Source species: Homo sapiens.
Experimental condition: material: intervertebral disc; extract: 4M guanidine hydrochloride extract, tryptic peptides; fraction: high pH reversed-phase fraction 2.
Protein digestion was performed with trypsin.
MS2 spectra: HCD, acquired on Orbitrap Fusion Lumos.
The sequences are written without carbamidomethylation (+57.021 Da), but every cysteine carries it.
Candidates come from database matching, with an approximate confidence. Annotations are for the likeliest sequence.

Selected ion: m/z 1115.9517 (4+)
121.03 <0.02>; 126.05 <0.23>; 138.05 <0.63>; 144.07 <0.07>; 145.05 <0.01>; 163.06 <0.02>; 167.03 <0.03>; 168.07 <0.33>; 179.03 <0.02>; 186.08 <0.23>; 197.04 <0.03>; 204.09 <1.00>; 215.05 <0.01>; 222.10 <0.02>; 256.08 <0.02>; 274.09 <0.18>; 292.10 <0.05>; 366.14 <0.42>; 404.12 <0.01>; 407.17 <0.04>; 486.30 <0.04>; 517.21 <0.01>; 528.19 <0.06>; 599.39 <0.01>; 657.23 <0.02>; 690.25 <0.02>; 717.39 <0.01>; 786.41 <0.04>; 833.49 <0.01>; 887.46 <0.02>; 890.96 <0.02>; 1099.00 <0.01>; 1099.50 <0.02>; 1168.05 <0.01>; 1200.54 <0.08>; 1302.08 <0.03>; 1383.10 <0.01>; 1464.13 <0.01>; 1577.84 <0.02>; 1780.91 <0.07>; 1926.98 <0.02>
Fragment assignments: no assignments
Ranking: no confident match
Precursor neutral mass: 4459.778 Da